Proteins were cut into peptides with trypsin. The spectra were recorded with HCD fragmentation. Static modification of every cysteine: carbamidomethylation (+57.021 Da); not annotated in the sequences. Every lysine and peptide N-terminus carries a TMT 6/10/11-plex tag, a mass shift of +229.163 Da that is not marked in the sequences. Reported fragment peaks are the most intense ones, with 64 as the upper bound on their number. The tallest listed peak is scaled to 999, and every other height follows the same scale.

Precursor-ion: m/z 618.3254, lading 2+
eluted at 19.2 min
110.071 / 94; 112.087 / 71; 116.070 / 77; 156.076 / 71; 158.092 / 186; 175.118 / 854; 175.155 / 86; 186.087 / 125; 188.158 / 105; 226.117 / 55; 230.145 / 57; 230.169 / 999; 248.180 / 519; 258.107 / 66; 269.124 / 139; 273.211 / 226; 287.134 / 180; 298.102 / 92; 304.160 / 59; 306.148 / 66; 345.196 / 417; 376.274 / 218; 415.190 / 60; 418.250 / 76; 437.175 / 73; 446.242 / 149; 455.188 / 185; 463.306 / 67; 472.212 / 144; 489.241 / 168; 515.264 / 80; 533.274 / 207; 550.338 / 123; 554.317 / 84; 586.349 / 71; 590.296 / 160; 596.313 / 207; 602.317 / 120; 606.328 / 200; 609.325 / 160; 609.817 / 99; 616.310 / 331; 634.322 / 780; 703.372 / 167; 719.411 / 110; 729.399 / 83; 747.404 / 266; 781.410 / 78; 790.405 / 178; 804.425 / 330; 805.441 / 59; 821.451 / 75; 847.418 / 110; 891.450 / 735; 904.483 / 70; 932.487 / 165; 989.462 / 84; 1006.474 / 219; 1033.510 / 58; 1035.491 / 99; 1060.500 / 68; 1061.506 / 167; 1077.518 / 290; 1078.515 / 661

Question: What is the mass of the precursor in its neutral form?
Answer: Computed: 1234.636 Da. Method: (m/z − 1.00728) × 2.

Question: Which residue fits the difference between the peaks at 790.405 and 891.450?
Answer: Gap of 101.045 observed, consistent with residue mass 101.048 for threonine (T).

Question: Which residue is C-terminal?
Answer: R, that is, arginine.

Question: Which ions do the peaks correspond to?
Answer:
  230.169 intact tag
  175.118 y1
  634.322 b4
  891.450 y8
  345.196 b1
  616.310 b4-H2O
  804.425 b6
  747.404 b5
  533.274 b3
  606.328 a4
  158.092 y1-NH3
  287.134 y2-NH3
  790.405 y7
  489.241 y4
  703.372 y6
  932.487 b7
  609.325 prec-H2O^2
  446.242 b2
  472.212 y4-NH3
  186.087 GQ internal
  602.317 y5
  719.411 a5
  729.399 b5-H2O
  515.264 b3-H2O
  418.250 a2
  112.087 immonium R-NH3
  258.107 QE internal
  415.190 y3-NH3
  304.160 y2

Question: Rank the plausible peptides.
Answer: DTSTIGQER
Confidence: 0.99

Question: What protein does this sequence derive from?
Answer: Spectrin beta chain, non-erythrocytic 2 (SPTBN2, O15020, Homo sapiens), residues 1742 to 1750 (shared; other genes: 1).

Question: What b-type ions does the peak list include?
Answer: b1, b2, b3, b4, b5, b6 and b7.